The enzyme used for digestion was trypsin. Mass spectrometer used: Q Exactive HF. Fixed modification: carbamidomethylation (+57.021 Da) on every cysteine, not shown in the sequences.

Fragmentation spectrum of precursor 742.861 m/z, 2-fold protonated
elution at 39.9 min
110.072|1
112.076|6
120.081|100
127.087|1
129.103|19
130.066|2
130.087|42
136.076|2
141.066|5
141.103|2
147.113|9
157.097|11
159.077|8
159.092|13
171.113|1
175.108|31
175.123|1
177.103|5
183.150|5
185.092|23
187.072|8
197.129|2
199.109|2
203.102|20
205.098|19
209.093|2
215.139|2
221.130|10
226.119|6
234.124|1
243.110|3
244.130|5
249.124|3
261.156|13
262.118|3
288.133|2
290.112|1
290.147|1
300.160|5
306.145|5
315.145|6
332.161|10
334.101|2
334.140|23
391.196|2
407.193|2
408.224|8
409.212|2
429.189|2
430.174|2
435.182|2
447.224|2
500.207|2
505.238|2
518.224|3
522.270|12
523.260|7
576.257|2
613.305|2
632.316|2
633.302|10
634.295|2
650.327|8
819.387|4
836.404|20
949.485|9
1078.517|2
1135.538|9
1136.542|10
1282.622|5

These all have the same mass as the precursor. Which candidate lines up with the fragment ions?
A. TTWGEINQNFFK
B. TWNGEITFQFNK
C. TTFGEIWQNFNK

Selected: C, TTFGEIWQNFNK. The matched b and y ions number 3 for A, 4 for B and 12 for C.

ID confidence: 99%
Fragment matches: [(147.113, "y(1)"), (261.156, "y(2)"), (408.224, "y(3)"), (522.270, "y(4)"), (650.327, "y(5)"), (836.404, "y(6)"), (949.485, "y(7)"), (1078.517, "y(8)"), (1135.538, "y(9)"), (1282.622, "y(10)"), (203.102, "b(2)"), (407.193, "b(4)"), (129.103, "y(1)-H2O"), (130.087, "y(1)-NH3"), (244.130, "y(2)-NH3"), (391.196, "y(3)-NH3"), (505.238, "y(4)-NH3"), (633.302, "y(5)-NH3"), (819.387, "y(6)-NH3"), (185.092, "b(2)-H2O"), (332.161, "b(3)-H2O"), (518.224, "b(5)-H2O"), (175.108, "a(2)"), (159.077, "internal-GE-CO"), (177.103, "internal-FG-CO"), (187.072, "internal-GE"), (205.098, "internal-FG"), (221.130, "internal-TF-CO"), (234.124, "internal-NF-CO"), (243.110, "internal-QN"), (249.124, "internal-TF"), (262.118, "internal-NF"), (288.133, "internal-TFG-H2O"), (306.145, "internal-TFG"), (315.145, "internal-WQ"), (334.140, "internal-FGE"), (429.189, "internal-WQN"), (447.224, "internal-FGEI"), (576.257, "internal-WQNF"), (120.081, "imm(F)"), (159.092, "imm(W)"), (1136.542, "y(9) isotope")]